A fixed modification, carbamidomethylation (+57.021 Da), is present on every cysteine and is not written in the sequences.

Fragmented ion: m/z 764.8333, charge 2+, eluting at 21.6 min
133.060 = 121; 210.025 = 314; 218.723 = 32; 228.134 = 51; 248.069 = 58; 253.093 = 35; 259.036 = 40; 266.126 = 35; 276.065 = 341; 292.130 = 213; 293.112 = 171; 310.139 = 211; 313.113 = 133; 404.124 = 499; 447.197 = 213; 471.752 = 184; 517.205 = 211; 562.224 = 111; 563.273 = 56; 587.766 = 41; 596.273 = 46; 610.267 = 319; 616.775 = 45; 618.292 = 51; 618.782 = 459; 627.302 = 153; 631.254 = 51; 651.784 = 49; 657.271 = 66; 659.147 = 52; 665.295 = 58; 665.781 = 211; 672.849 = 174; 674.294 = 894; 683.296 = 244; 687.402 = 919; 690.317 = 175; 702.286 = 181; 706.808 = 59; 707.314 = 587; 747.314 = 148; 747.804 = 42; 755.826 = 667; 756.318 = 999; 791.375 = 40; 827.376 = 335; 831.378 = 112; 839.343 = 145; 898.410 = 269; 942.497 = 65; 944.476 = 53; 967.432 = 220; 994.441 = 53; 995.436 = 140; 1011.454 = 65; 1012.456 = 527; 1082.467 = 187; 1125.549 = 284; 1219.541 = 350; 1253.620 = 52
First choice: DCQLNAHKDHQY, very strong
PTMs: only the fixed ones; Cleavages seen: 11 of 11; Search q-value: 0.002; Protein match: Transcription intermediary factor 1-beta (TRIM28, Q13263); Location: 231-242; Observed mass: 1527.652 Da; Cleavage: one end was not made by the enzyme
Interpreted peaks: {"310.139": "y2 +QY", "447.197": "y3 +H", "562.224": "y4 +D", "690.317": "y5 +K", "827.376": "y6 +H", "898.410": "y7 +A", "1012.456": "y8 +N", "1125.549": "y9 +L", "563.273": "y9(2+)", "627.302": "y10(2+) +Q", "707.314": "y11(2+) +C", "276.065": "b2 +DC", "404.124": "b3 +Q", "517.205": "b4 +L", "631.254": "b5 +N", "702.286": "b6 +A", "839.343": "b7 +H", "967.432": "b8 +K", "1082.467": "b9 +D", "610.267": "b10(2+) +H", "674.294": "b11(2+) +Q", "292.130": "y2-18", "293.112": "y2-17", "994.441": "y8-18", "995.436": "y8-17", "618.292": "y10-18(2+)", "618.782": "y10-17(2+)", "665.295": "b11-18(2+)", "665.781": "b11-17(2+)", "248.069": "a2", "755.826": "p-18(2+)", "756.318": "p-17(2+)", "228.134": "LN internal", "253.093": "DH internal", "266.126": "HQ internal"}

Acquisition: Sample origin: Homo sapiens. The study asks how the E3 ubiquitin ligase SMURF2 binds, ubiquitinates and regulates the transcriptional corepressor KAP1. FLAG-KAP1 was co-expressed in HEK293T cells with wild-type SMURF2, catalytically inactive SMURF2 (CG) or an empty MYC vector. FLAG-KAP1 complexes were immunoprecipitated and analysed by mass spectrometry to define the KAP1 interactome and its ubiquitination. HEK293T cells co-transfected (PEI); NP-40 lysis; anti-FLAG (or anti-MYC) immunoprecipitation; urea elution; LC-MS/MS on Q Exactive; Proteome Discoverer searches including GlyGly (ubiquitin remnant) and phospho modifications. Sample details: strain: HEK293T; material: cells; genotype: FLAG-KAP1 overexpression. enzyme=trypsin. Fragmentation: HCD; instrument: Q Exactive.